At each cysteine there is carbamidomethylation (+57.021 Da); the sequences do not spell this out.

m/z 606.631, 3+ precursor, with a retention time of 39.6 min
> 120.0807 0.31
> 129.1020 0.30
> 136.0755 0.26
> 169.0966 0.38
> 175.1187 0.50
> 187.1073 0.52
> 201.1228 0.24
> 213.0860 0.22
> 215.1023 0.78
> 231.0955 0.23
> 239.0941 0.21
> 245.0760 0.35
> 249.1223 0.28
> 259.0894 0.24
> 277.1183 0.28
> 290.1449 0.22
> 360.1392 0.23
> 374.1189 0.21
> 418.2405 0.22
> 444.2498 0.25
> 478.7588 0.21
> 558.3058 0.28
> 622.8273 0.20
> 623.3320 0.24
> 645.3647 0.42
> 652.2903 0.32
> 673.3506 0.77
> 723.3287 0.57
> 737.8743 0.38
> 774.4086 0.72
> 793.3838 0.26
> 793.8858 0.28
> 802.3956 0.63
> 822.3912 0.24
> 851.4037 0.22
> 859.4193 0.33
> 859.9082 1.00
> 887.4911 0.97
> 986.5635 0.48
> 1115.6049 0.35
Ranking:
1. VDEETQ[+0.9840]EVLENLKDR	99%
PTMs: deamidation on Q6
Formula: C75H124N20O32
Share of listed intensity explained: 72%
Organism: Homo sapiens
Order not fixed by the main ion series: N11-L12
Ions assigned:
> 120.0807 0.31 = n/a
> 129.1020 0.30 = n/a
> 136.0755 0.26 = n/a
> 169.0966 0.38 = n/a
> 175.1187 0.50 = y1
> 187.1073 0.52 = a2
> 201.1228 0.24 = n/a
> 213.0860 0.22 = int(ET-H2O)
> 215.1023 0.78 = b2
> 231.0955 0.23 = int(ET)
> 239.0941 0.21 = n/a
> 245.0760 0.35 = int(DE)
> 249.1223 0.28 = n/a
> 259.0894 0.24 = n/a
> 277.1183 0.28 = n/a
> 290.1449 0.22 = y2
> 360.1392 0.23 = int(EET)
> 374.1189 0.21 = int(DEE)
> 418.2405 0.22 = y3
> 444.2498 0.25 = y7(2+)
> 478.7588 0.21 = n/a
> 558.3058 0.28 = y9(2+)
> 622.8273 0.20 = y10(2+)
> 623.3320 0.24 = y10(2+)+i
> 645.3647 0.42 = y5
> 652.2903 0.32 = n/a
> 673.3506 0.77 = y11(2+)
> 723.3287 0.57 = n/a
> 737.8743 0.38 = y12(2+)
> 774.4086 0.72 = y6
> 793.3838 0.26 = y13-H2O(2+)
> 793.8858 0.28 = y13-NH3(2+)
> 802.3956 0.63 = y13(2+)
> 822.3912 0.24 = b14(2+)
> 851.4037 0.22 = n/a
> 859.4193 0.33 = n/a
> 859.9082 1.00 = y14(2+)
> 887.4911 0.97 = y7
> 986.5635 0.48 = y8
> 1115.6049 0.35 = y9

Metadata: organism=Homo sapiens. Enzymatic digestion was performed using trypsin. How were the ions fragmented? By HCD.